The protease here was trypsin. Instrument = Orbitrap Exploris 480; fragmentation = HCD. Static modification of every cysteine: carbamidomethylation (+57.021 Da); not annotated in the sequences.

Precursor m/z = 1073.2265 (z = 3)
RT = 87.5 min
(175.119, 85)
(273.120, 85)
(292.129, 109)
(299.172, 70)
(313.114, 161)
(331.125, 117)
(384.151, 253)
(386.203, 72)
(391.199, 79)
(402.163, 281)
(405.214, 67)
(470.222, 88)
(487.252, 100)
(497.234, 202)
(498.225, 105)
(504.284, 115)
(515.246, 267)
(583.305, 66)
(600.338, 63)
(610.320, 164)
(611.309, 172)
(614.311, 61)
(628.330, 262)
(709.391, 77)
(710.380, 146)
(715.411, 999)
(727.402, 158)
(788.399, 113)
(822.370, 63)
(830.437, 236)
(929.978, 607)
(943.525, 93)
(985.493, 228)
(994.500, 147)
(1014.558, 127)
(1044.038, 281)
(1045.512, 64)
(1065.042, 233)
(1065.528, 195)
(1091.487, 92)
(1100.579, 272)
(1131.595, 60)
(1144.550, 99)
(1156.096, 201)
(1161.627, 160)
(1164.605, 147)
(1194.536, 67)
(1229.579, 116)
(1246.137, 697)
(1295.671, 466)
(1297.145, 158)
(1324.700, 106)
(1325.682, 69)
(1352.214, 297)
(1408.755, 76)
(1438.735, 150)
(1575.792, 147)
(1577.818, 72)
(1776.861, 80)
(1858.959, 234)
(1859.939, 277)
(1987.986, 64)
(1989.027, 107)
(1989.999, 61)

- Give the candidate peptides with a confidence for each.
  ESNALLVYQIVEPSVHNYFAIDPTTGAIR
Posterior probability: 99%

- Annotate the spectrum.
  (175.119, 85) [y1]
(273.120, 85) [int. SNA]
(292.129, 109) [int. YQ]
(299.172, 70) [int. NAL]
(313.114, 161) [b3-H2O]
(331.125, 117) [b3]
(384.151, 253) [b4-H2O]
(386.203, 72) [int. SNAL]
(391.199, 79) [int. VYQ]
(402.163, 281) [b4]
(405.214, 67) [int. YQI]
(470.222, 88) [?]
(487.252, 100) [a5]
(497.234, 202) [b5-H2O]
(498.225, 105) [b5-NH3]
(504.284, 115) [int. LVYQ]
(515.246, 267) [b5]
(583.305, 66) [?]
(600.338, 63) [a6]
(610.320, 164) [b6-H2O]
(611.309, 172) [b6-NH3]
(614.311, 61) [?]
(628.330, 262) [b6]
(709.391, 77) [b7-H2O]
(710.380, 146) [b7-NH3]
(715.411, 999) [y7]
(727.402, 158) [b7]
(788.399, 113) [y14(2+)]
(822.370, 63) [?]
(830.437, 236) [y8]
(929.978, 607) [y17(2+)]
(943.525, 93) [y9]
(985.493, 228) [y18-H2O(2+)]
(994.500, 147) [y18(2+)]
(1014.558, 127) [y10]
(1044.038, 281) [y19(2+)]
(1045.512, 64) [?]
(1065.042, 233) [?]
(1065.528, 195) [?]
(1091.487, 92) [?]
(1100.579, 272) [y20(2+)]
(1131.595, 60) [?]
(1144.550, 99) [?]
(1156.096, 201) [y21-NH3(2+)]
(1161.627, 160) [y11]
(1164.605, 147) [y21(2+)]
(1194.536, 67) [?]
(1229.579, 116) [?]
(1246.137, 697) [y22(2+)]
(1295.671, 466) [y23(2+)]
(1297.145, 158) [?]
(1324.700, 106) [y12]
(1325.682, 69) [?]
(1352.214, 297) [y24(2+)]
(1408.755, 76) [y25(2+)]
(1438.735, 150) [y13]
(1575.792, 147) [y14]
(1577.818, 72) [?]
(1776.861, 80) [?]
(1858.959, 234) [y17]
(1859.939, 277) [?]
(1987.986, 64) [y18]
(1989.027, 107) [?]
(1989.999, 61) [?]